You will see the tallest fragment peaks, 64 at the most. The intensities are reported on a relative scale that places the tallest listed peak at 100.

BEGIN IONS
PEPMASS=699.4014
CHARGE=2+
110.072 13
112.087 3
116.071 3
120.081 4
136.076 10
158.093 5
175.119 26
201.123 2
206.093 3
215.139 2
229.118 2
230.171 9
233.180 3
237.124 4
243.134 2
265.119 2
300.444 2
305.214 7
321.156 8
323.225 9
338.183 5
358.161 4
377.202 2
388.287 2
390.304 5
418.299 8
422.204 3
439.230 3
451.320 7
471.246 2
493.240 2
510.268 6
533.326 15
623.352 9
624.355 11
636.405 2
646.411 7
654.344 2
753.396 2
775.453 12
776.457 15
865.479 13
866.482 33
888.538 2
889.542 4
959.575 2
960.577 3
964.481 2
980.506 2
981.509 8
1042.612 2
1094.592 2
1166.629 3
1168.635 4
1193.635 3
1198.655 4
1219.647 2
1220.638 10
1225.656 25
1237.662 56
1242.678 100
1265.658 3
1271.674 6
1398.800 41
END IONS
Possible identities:
#1 [TMTpro]-LDIEIATYR: almost certain, 98%
Mods: a TMTpro tag on the N-terminus; Elemental formula: C57[13C]7H105N13[15N]2O19; Calculated mass: 1396.7887 Da; Error: -0.3 ppm; Matched intensity: 28%
Assignments:
mz,ion
175.119,y1
533.326,b2
865.479,y7
775.453,b4
136.076,Y immonium
623.352,y5
418.299,b1
321.156,y2-NH3
305.214,whole tag
646.411,b3
510.268,y4
158.093,y1-NH3
390.304,a1
338.183,y2
358.161,int DIE
439.230,y3
112.087,R-NH3 immonium
422.204,y3-NH3
1042.612,b7-H2O
471.246,int DIEI
888.538,b5
493.240,y4-NH3
980.506,y8
959.575,b6

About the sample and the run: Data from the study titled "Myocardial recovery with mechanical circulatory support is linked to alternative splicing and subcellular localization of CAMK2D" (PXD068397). The origin of the sample is Homo sapiens. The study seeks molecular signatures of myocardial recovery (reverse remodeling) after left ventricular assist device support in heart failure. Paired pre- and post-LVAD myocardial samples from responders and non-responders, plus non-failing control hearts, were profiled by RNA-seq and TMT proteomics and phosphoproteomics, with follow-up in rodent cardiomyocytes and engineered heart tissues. Protease used: trypsin. Which instrument? Q Exactive HF-X. Charge deconvolution was applied to those fragments whose charge was readable.